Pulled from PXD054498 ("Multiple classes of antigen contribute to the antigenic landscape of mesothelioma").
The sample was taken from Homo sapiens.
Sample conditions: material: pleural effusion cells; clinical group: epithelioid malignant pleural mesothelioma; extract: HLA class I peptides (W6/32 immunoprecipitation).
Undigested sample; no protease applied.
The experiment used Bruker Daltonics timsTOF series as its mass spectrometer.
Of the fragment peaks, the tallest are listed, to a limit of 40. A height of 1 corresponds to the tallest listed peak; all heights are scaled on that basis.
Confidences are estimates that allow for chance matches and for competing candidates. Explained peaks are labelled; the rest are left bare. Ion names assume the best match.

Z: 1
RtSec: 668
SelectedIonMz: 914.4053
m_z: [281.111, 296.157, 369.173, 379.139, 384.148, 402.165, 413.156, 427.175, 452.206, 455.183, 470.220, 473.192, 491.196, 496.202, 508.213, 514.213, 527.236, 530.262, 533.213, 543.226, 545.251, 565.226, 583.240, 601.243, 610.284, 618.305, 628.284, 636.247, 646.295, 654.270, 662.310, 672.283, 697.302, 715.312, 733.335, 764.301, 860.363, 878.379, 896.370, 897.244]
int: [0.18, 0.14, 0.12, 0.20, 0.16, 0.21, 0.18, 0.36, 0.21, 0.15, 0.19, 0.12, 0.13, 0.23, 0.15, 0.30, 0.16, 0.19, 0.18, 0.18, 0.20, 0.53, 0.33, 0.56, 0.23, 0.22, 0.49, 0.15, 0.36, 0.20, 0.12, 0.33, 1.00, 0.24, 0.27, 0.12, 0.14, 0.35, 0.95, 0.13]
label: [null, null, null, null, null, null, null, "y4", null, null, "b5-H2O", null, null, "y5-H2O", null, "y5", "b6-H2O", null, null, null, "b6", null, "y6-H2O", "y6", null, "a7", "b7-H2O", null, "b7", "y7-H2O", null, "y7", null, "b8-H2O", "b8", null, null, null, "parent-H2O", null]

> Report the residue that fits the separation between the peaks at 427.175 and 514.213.
Here the gap is 87.038, a match for serine (S) with its residue mass of 87.032.

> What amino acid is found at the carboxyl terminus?
That is tyrosine (Y).

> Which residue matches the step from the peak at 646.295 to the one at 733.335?
The interval measures 87.040 and matches serine (S), residue mass 87.032.

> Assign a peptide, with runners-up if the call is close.
EIASSGTSY (prob. 99%)
Probably mixed in: DTPGHGSGW, 1+, precursor 913.37. Ions: b5 at 508.213; y5 at 543.226; b6 at 565.226; y7 at 697.302